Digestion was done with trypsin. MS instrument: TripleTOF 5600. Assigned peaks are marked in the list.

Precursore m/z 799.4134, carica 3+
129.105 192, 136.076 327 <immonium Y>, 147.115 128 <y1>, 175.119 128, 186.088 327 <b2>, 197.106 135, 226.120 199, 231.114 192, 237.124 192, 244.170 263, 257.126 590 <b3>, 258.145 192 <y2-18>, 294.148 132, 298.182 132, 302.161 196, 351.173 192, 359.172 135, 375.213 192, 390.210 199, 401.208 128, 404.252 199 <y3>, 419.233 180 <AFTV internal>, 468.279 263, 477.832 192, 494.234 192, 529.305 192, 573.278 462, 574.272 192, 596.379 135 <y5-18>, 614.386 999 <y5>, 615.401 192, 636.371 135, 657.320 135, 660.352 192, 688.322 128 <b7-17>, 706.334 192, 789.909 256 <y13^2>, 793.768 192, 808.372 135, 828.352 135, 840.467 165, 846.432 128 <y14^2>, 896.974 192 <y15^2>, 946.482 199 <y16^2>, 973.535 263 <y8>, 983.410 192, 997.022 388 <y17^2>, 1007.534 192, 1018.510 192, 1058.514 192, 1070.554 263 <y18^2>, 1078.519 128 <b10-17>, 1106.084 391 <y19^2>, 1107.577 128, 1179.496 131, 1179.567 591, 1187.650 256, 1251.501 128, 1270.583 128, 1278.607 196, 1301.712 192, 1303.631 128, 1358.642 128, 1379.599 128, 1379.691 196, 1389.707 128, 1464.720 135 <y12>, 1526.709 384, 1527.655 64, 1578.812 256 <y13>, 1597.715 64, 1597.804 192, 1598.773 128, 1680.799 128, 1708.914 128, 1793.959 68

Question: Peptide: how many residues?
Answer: The peptide has 21 residues.

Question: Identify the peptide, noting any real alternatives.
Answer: GQAFTVTINYDGRPFDPLKEK
Match probability: 0.99
Lower-ranked matches: none in contention

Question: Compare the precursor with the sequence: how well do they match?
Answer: We calculate m/z 799.4130, so the error is +0.5 ppm.

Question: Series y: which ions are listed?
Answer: y1, y3, y5, y8, y12, y13, y14, y15, y16, y17, y18 and y19.